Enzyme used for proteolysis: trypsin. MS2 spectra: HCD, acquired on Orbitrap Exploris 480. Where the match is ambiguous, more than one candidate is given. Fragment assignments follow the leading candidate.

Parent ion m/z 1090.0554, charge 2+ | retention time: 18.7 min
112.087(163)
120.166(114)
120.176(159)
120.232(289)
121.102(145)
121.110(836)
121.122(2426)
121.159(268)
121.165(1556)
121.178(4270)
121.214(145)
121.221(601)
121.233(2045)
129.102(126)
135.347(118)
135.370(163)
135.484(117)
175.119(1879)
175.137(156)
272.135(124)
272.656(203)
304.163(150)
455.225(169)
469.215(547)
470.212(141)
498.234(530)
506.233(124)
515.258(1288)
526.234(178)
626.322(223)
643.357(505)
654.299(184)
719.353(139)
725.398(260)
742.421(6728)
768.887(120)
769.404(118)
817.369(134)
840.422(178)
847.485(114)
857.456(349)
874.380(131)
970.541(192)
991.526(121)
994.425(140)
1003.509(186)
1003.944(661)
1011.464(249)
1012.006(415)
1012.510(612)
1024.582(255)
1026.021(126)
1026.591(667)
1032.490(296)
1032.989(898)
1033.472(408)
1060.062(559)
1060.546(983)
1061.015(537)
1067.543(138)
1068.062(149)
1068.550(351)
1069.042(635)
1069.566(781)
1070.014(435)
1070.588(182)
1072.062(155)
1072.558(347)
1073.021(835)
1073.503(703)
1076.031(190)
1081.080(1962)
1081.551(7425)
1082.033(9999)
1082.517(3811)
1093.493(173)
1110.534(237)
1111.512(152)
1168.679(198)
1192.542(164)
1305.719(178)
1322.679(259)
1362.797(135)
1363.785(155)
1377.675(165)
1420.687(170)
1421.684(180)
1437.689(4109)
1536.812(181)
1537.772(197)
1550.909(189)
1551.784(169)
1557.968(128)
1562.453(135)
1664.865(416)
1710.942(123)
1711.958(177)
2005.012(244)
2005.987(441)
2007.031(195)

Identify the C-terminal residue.
R, that is, arginine.

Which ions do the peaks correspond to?
175.12 y(1)
304.16 y(2)
515.26 y(4)
643.36 y(5)
742.42 y(6)
857.46 y(7)
970.54 y(8)
1168.68 y(10)
1305.72 y(11)
469.22 b(5)
526.23 b(6)
654.30 b(7)
817.37 b(8)
874.38 b(9)
1011.46 b(10)
506.23 b(10)²⁺
1110.53 b(11)
1322.68 b(13)
1437.69 b(14)
719.35 b(14)²⁺
768.89 b(15)²⁺
1664.87 b(16)
2005.01 b(19)
498.23 y(4)-NH3
626.32 y(5)-NH3
725.40 y(6)-NH3
840.42 y(7)-NH3
1026.02 y(19)-NH3²⁺
994.43 b(10)-NH3
1093.49 b(11)-NH3
1192.54 b(12)-NH3
1420.69 b(14)-NH3
1082.52 a(11)
1081.55 prec-NH3²⁺
112.09 imm R-NH3
1421.68 b(14)-NH3 isotope

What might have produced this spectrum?
(-17.03)-QSGGRGQYGHVVIDVKPNER
Confidence: 99%
Competing matches: none

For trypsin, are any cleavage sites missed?
Count: 1. Location: after R5.

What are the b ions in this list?
b5, b6, b7, b8, b9, b10, b11, b13, b14, b15, b16 and b19.

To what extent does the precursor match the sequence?
Expected m/z 1090.0538; deviation +1.5 ppm.

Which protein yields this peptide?
Elongation factor G (fusA, B2UMU2), residues 522 to 541.